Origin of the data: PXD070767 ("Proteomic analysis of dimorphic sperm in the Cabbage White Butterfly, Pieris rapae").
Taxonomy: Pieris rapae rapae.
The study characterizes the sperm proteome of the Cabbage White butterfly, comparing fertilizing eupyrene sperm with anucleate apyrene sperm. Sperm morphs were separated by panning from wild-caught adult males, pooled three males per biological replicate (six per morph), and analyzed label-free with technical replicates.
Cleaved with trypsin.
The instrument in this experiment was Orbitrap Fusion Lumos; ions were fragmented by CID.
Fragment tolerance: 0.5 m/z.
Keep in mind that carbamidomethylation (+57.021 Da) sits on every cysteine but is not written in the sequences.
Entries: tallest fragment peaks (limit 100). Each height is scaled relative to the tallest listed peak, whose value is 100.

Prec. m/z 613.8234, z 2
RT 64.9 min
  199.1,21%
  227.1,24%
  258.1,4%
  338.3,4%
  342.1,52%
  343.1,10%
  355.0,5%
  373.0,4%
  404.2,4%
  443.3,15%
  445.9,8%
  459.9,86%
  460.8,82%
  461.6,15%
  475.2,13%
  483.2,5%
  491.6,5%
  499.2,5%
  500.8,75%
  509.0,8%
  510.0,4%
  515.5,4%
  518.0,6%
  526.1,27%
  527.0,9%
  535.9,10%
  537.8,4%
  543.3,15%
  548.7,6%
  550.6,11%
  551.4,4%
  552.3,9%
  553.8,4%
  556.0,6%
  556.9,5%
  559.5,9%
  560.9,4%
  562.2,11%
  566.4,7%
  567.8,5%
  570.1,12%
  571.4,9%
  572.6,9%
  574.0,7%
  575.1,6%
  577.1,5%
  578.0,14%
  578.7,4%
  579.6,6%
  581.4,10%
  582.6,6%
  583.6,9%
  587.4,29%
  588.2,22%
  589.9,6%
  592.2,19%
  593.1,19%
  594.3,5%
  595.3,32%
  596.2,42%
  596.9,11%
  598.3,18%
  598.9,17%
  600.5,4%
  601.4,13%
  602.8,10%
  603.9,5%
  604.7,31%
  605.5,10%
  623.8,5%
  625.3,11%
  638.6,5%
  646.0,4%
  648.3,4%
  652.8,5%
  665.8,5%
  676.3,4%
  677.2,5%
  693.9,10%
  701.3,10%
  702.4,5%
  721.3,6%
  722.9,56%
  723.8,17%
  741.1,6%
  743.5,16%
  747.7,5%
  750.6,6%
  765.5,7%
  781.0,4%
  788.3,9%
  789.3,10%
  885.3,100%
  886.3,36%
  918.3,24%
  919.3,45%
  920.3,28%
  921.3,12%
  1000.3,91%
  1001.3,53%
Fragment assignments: {"y4+": 526.1, "y5+ +V": 625.3, "y6+ +Y": 788.3, "y7+ +P": 885.3, "y7++": 443.3, "y8+ +D": 1000.3, "y8++": 500.8, "b2+ +LL": 227.1, "b3+ +D": 342.1, "b6+ +PYV": 701.3, "a2+": 199.1, "p-H2O++": 604.7, "y4+ M+1": 527.0, "b6+ M+1": 702.4, "y7+ M+1": 886.3, "y8+ M+1": 1001.3}
Leading candidate: LLDPYVSTYR
Estimated confidence: almost certain, 99%
Elemental formula: C57H87N13O17
Precursor mass error: -1.7 ppm
Backbone bonds with an ion: 5 of 9
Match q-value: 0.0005
Stretches of unproven order: S7-R10